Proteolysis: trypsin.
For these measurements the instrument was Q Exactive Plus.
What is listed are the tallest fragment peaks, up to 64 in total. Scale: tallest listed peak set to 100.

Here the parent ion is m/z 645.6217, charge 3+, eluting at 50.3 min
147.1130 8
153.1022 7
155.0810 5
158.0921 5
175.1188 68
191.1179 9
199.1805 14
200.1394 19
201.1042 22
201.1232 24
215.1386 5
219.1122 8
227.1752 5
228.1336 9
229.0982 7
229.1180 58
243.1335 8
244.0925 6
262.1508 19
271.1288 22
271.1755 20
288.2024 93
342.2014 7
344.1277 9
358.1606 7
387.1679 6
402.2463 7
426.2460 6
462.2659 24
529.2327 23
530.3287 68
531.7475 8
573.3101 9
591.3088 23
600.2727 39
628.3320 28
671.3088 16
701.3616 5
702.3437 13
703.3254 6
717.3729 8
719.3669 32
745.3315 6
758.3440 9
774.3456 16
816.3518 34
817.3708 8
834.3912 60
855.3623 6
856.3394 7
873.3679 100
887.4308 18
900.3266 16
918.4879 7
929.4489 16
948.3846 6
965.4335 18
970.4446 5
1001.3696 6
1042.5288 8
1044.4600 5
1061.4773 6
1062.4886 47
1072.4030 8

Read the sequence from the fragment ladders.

Precursor m/z 645.6217 at 3+ works out to 1933.843 Da neutral mass.

y series, read from the C-terminus, beginning at water plus a proton (19.018):
y1 175.1188: +156.1010 = R
y2 262.1508: +87.0320 = S
y4 462.2659: +200.1151 = a gap, perhaps L/I + S, or T + V
y5 591.3088: +129.0429 = E
y6 719.3669: +128.0581 = Q
y7 834.3912: +115.0243 = D
y8 965.4335: +131.0423 = M
y9 1062.4886: +97.0551 = P
Gap from the last y ion to MH+: 872.36 = a gap (residues unknown)

Series: b; read from: N-terminus; start: a proton (1.007):
b(n) 529.2327: +528.2254 = a gap (residues unknown)
b(n) 600.2727: +71.0400 = A
b(n) 671.3088: +71.0361 = A
b(n) 758.3440: +87.0352 = S
b(n) 873.3679: +115.0239 = D

Putting the steps together: (528.2254 Da)AASDPMDQE(200.1151 Da)SR. This is not a full sequence.

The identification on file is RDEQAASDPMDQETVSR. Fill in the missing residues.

RDEQ accounts for the 528.2254 gap (calc. 528.229).
TV accounts for the 200.1151 gap (calc. 200.116).
Peptide mass: 1933.844 Da (calculated).

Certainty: 99%
Fragment annotation: {"175.12": "y1 +R", "262.15": "y2 +S", "462.27": "y4 +TV", "591.31": "y5 +E", "719.37": "y6 +Q", "834.39": "y7 +D", "965.43": "y8 +M", "1062.49": "y9 +P", "531.75": "y9++", "529.23": "b4", "600.27": "b5 +A", "671.31": "b6 +A", "758.34": "b7 +S", "873.37": "b8 +D", "158.09": "y1-NH3", "701.36": "y6-H2O", "702.34": "y6-NH3", "817.37": "y7-NH3", "855.36": "b8-H2O", "856.34": "b8-NH3", "201.10": "internal PM-CO", "201.12": "internal TV", "229.10": "internal PM", "244.09": "internal DQ", "344.13": "internal DPM"}